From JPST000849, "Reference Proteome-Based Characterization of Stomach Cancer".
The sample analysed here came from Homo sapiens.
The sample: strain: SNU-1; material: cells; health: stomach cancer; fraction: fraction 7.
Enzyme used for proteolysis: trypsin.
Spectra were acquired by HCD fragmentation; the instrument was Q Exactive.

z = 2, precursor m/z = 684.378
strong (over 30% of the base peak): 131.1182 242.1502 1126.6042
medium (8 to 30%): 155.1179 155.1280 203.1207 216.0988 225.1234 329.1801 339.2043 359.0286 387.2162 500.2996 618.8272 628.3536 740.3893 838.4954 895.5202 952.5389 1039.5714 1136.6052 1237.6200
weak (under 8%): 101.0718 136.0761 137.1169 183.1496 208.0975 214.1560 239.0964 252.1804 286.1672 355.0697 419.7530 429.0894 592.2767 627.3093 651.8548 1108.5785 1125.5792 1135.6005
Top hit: IQSSGGPLQITMK(+8) [high, 99%]
PTMs: a heavy SILAC label on K13; Intensity explained: 71%; Bonds covered: 11 of 12; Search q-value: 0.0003; Species: Homo sapiens; Precursor neutral mass: 1366.741 Da; Order not shown by the fragments: I1-Q2
Explained peaks:
- imm(Q), 101.0718
- y1-18, 137.1169
- y1, 155.1280
- a2, 214.1560
- QS internal, 216.0988
- b2-17, 225.1234
- b2, 242.1502
- y2, 286.1672
- b3, 329.1801
- PLQ internal, 339.2043
- y3, 387.2162
- y7^2+, 419.7530
- y4, 500.2996
- y12-18^2+, 618.8272
- b7, 627.3093
- y5, 628.3536
- b8, 740.3893
- y7, 838.4954
- y8, 895.5202
- y9, 952.5389
- y10, 1039.5714
- y11, 1126.6042